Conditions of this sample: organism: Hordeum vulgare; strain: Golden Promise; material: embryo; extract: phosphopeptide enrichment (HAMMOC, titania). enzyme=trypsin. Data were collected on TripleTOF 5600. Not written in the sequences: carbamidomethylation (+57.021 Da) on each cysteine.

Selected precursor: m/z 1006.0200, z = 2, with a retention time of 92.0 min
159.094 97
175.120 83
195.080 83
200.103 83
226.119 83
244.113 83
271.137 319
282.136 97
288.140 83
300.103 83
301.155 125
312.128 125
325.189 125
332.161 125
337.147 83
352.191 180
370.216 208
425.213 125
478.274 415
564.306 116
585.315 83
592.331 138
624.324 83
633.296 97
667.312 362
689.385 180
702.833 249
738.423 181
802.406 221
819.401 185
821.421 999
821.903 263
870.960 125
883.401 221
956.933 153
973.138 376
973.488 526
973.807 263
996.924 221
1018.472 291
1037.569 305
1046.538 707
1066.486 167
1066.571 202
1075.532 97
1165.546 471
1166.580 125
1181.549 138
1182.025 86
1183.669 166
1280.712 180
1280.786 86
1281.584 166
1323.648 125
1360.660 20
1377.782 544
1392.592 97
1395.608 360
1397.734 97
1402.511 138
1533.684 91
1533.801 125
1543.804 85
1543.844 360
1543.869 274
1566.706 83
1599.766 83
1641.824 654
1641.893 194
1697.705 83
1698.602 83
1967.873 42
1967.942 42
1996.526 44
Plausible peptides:
1. QAAVPS(ph)PPPPVLEAVPAYK (90%)
PTMs: phosphorylation on S6; Chemical formula: C91H144N21O28P; Error: +1.4 ppm; Cleavages seen: 7 of 18; Order not fixed by the main ion series: Q1-A2, P5-S6, P9-V15, P16-K19
Peak annotations: y4 at 478.27; y11 at 1183.67; y11^2 at 592.33; y12 at 1280.71; y13 at 1377.78; y13^2 at 689.39; y15 at 1641.82; y15^2 at 821.42; y16^2 at 870.96; b2 at 200.10; b3 at 271.14; b15 at 1533.80; y15-98 at 1543.84; b4-18 at 352.19; internal-PAY at 332.16